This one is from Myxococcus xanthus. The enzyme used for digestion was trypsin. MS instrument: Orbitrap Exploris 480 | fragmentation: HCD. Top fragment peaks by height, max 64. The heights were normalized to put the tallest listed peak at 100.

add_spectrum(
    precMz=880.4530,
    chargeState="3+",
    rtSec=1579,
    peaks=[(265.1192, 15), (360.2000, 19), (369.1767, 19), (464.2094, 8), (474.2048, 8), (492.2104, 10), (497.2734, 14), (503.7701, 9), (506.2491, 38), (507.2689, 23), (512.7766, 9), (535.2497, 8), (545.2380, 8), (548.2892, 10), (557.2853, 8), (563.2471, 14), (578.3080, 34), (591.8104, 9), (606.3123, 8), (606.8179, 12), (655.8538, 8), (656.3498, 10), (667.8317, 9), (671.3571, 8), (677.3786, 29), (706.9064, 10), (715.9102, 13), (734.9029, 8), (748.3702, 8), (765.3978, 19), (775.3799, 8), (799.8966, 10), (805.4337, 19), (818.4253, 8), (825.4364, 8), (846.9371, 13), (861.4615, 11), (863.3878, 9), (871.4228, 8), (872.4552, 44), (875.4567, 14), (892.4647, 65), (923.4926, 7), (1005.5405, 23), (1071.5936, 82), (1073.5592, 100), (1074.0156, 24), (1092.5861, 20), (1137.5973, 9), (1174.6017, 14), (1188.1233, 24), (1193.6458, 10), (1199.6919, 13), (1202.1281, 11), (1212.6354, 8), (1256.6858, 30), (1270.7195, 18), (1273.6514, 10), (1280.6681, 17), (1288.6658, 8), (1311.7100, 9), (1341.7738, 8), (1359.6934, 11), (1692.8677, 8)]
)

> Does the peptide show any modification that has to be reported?
No.

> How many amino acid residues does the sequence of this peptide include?
It contains 25 residues.

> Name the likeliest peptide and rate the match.
YTPASRPVSDLTASTSISQVAFGQR - near certain, 99%

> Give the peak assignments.
265.12: b2, 360.20: y3, 507.27: y4, 578.31: y5, 667.83: y13-NH3²⁺, 677.38: y6, 765.40: b15-H2O²⁺, 805.43: y7, 872.46: b8, 875.46: y17-H2O²⁺, 892.46: y8, 1005.54: y9, 1092.59: y10, 1188.12: y23²⁺, 1193.65: y11, 1280.67: y12, 1288.67: b12, 1359.69: b13